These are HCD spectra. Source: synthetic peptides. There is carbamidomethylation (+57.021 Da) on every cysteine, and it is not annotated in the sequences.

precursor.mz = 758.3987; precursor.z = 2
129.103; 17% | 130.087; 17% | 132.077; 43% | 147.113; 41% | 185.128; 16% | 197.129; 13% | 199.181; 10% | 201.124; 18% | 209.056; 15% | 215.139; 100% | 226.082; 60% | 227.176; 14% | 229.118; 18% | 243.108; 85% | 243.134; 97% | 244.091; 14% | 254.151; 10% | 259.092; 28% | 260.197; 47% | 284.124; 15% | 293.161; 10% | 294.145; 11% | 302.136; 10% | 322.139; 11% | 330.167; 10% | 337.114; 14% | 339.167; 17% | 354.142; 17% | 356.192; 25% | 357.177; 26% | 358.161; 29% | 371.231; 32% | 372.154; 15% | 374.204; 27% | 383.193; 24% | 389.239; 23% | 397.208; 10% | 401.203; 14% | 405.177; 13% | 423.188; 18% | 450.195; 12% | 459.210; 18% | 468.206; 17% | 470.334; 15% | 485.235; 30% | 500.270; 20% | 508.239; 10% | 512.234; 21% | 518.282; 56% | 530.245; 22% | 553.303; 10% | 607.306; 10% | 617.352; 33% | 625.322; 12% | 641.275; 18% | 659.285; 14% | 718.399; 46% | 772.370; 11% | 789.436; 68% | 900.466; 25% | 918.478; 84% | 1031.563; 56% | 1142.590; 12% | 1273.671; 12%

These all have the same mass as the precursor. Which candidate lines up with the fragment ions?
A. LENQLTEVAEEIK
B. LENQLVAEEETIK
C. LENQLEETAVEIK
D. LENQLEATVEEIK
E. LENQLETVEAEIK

D, namely LENQLEATVEEIK. Matched b and y ions per candidate: 10 for A, 8 for B, 10 for C, 13 for D and 10 for E.

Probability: 0.99
Peak identities: [(129.103, "y1-18"), (130.087, "y1-17"), (147.113, "y1"), (201.124, "internal TV"), (215.139, "a2"), (226.082, "internal EN-18"), (229.118, "internal VE"), (243.108, "internal NQ"), (243.134, "b2"), (244.091, "internal EN"), (259.092, "internal EE"), (260.197, "y2"), (284.124, "internal EAT-18"), (302.136, "internal EAT"), (330.167, "internal TVE"), (339.167, "b3-18"), (354.142, "internal ENQ-18"), (356.192, "internal NQL"), (357.177, "b3"), (358.161, "internal VEE"), (371.231, "y3-18"), (372.154, "internal ENQ"), (389.239, "y3"), (401.203, "internal EATV"), (459.210, "internal TVEE"), (468.206, "b4-17"), (485.235, "b4"), (500.270, "y4-18"), (518.282, "y4"), (617.352, "y5"), (718.399, "y6"), (789.436, "y7"), (900.466, "y8-18"), (918.478, "y8"), (1031.563, "y9"), (1142.590, "y10-17"), (1273.671, "y11")]